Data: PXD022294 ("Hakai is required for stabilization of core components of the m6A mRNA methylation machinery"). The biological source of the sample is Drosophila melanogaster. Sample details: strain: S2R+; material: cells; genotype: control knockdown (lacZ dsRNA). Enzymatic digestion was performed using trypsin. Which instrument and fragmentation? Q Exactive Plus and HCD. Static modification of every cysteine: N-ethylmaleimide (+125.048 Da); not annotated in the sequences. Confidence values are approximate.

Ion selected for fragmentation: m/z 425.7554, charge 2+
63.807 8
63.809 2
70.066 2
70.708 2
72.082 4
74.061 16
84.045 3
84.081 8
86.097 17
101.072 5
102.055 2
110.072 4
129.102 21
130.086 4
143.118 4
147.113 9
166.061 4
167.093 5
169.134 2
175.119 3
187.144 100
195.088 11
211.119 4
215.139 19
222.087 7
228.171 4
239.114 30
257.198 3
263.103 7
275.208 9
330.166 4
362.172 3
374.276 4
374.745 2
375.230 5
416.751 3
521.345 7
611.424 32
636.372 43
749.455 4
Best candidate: TLDFVKK [99%]
Modifications: none | Elemental formula: C40H67N9O11 | Error: +0.3 ppm | Bonds covered: 6 of 6 | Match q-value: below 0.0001 | Measured neutral mass: 849.496 Da
What each peak is:
63.807 8 unassigned
63.809 2 unassigned
70.066 2 unassigned
70.708 2 unassigned
72.082 4 immonium V
74.061 16 a1+
84.045 3 unassigned
84.081 8 immonium K-NH3
86.097 17 immonium L/I
101.072 5 unassigned
102.055 2 unassigned
110.072 4 unassigned
129.102 21 y1-H2O+
130.086 4 y1-NH3+
143.118 4 unassigned
147.113 9 y1+
166.061 4 unassigned
167.093 5 unassigned
169.134 2 unassigned
175.119 3 unassigned
187.144 100 a2+
195.088 11 unassigned
211.119 4 unassigned
215.139 19 b2+
222.087 7 unassigned
228.171 4 VK internal
239.114 30 unassigned
257.198 3 y2-H2O+
263.103 7 DF internal
275.208 9 y2+
330.166 4 b3+
362.172 3 DFV internal
374.276 4 y3+
374.745 2 unassigned
375.230 5 y6++
416.751 3 precursor-H2O++
521.345 7 y4+
611.424 32 unassigned
636.372 43 y5+
749.455 4 y6+